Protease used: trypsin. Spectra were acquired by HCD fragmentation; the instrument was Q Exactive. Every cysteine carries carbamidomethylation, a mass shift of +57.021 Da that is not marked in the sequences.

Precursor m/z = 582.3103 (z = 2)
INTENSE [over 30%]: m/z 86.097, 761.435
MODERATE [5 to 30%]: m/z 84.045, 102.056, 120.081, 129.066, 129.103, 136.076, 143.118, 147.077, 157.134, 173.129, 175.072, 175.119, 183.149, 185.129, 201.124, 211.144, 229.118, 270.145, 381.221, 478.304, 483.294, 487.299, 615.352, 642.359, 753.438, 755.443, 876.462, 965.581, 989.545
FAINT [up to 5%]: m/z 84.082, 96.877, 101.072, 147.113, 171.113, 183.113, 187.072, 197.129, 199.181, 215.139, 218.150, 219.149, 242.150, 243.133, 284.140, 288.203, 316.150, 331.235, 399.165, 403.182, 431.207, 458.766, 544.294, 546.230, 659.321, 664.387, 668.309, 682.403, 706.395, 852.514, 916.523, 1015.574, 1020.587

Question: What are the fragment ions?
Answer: y1 +K = 147.113, y2 +A = 218.150, y3 +L = 331.235, y4 +F = 478.304, y5 +W = 664.387, y6 +P = 761.435, y6²⁺ = 381.221, y7 +D = 876.462, y8 +I = 989.545, b2 +SS = 175.072, b4 +ID = 403.182, y1-H2O = 129.103, y2-NH3 = 201.124, b3-H2O = 270.145, b6-H2O = 668.309, a2 = 147.077, LA-CO internal = 157.134, LA internal = 185.129, ID internal = 229.118, PW internal = 284.140, SID internal = 316.150, DPW internal = 399.165, PWF internal = 431.207, PWFL internal = 544.294, immonium K-NH3 = 84.082, immonium L/I = 86.097, immonium F = 120.081

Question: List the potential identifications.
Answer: SSIDPWFLAK (prob. 99%)

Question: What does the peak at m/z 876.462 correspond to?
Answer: Ion: y7. m/z: 876.462. Corresponds to the last 7 residues (DPWFLAK), charge 1+.

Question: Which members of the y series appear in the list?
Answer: y1, y2, y3, y4, y5, y6, y7 and y8.

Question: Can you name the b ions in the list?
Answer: b2 and b4.

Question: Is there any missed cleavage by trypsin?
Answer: Count: 0.